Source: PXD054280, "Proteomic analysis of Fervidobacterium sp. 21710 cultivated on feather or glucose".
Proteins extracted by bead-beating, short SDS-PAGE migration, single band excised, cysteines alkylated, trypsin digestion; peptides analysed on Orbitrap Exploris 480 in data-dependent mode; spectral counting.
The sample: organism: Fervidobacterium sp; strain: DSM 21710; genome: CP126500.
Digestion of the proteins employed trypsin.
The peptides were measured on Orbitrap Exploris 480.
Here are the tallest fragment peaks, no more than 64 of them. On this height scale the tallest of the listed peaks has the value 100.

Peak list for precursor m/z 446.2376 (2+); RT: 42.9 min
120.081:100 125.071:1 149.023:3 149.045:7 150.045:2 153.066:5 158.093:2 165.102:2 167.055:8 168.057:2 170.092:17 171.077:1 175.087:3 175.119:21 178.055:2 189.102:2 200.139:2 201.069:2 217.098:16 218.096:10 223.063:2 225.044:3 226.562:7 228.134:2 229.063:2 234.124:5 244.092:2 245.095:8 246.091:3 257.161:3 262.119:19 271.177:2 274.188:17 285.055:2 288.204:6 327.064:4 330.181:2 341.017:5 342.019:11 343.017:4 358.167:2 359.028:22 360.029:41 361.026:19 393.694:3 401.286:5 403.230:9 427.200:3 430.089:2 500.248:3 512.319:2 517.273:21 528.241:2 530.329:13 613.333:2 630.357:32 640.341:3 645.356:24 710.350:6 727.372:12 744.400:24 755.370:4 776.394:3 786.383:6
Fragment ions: 175.119 (y1); 274.188 (y2); 403.230 (y3); 517.273 (y4); 630.357 (y5); 744.400 (y6); 262.119 (b2); 158.093 (y1-NH3); 257.161 (y2-NH3); 500.248 (y4-NH3); 613.333 (y5-NH3); 727.372 (y6-NH3); 245.095 (b2-NH3); 234.124 (a2); 200.139 (internal NL-CO); 228.134 (internal NL); 244.092 (internal NE); 120.081 (imm. F)
Best hit: FNLNEVR (0.99)
Calculated mass: 890.4610 Da
Mass error: -0.4 ppm
Explained intensity: 49%
Bond coverage: 6 of 6
Observed mass: 890.461 Da
Looks chimeric with: NMDEILR (2+), giving 246.091 (b2); 288.204 (y2); 401.286 (y3); 530.329 (y4); 645.356 (y5); 776.394 (y6)